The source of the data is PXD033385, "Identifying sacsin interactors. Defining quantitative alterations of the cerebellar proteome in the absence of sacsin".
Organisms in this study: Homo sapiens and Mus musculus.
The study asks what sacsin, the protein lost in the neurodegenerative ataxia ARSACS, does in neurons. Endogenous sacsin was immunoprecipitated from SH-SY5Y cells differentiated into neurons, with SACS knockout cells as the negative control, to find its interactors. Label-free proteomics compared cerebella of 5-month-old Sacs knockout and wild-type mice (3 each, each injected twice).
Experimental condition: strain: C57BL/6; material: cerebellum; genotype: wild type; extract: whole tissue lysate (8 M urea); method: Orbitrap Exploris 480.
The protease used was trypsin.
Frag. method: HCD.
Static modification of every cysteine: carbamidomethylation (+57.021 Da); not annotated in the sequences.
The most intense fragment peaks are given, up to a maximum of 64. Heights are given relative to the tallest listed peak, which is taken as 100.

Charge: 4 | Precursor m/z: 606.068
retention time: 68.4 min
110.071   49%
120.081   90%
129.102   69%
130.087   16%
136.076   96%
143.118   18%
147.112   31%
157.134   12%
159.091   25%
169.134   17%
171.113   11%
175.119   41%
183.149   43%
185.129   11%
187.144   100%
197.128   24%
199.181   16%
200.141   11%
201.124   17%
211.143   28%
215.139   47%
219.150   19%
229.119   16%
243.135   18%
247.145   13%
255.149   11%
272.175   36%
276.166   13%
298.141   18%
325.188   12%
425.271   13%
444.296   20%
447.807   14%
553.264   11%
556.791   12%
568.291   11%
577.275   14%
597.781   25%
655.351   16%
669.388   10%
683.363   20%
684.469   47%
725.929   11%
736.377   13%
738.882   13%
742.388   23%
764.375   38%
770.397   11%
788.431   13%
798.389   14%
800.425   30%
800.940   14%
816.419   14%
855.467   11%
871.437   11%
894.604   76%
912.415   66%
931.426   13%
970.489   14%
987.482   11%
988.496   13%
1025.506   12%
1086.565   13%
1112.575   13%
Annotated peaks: {"y1": 175.119, "y2": 276.166, "y5": 655.351, "y6": 742.388, "y7": 855.467, "y8": 970.489, "y10": 1112.575, "y10(2+)": 556.791, "y13(2+)": 683.363, "y15(2+)": 816.419, "y16(3+)": 568.291, "y20(3+)": 736.377, "b2": 215.139, "y14-H2O(2+)": 738.882, "b2-H2O": 197.128, "a2": 187.144, "internal-PGVA": 325.188, "imm(H)": 110.071, "imm(Y)": 136.076}
Matches:
1. LTLYDIAHT[Formyl]PGVAADLSHIETR | moderate
Observed mass: 2420.243 Da